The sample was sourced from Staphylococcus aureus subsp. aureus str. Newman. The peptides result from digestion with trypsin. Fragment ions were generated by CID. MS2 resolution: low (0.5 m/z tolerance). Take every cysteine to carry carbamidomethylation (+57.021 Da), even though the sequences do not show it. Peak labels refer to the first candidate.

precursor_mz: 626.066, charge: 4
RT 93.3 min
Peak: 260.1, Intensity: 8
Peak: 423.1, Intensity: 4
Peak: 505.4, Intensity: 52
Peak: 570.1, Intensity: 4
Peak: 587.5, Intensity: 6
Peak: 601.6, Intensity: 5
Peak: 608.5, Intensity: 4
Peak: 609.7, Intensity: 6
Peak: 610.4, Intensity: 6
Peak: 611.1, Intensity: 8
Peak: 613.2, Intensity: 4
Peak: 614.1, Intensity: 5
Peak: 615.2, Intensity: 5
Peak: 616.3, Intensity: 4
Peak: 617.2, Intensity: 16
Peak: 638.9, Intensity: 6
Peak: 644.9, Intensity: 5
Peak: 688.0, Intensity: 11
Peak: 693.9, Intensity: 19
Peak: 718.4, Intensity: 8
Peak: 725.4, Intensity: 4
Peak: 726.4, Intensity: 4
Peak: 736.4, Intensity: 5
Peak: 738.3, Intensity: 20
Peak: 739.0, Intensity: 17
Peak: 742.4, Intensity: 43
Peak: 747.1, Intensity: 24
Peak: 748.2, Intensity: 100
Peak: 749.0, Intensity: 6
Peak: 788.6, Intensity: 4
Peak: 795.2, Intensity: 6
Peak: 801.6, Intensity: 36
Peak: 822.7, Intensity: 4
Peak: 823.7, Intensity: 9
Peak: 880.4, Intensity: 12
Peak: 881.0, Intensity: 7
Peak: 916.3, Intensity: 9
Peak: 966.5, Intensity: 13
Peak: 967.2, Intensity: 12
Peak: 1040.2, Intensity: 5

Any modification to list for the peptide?
Modifications to report: none.

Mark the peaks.
y6 = 718.4; y8++ = 505.4; y11++ = 688.0; y13++ = 795.2; y14++ = 823.7; y15++ = 880.4; y15+++ = 587.5; y16++ = 916.3; y17++ = 966.5; y17+++ = 644.9; y18++ = 1040.2; y18+++ = 693.9; y20+++ = 801.6; b3 = 423.1; b4 = 570.1; b6 = 742.4; b13++ = 747.1; y10-H2O++ = 610.4; y16+++ or y10-NH3++ = 611.1; y19+++ or b19+++ = 748.2

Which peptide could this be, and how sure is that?
VCYFTANGITHIDYKDTELLK
Reliability: confident, 99%
Close rivals: none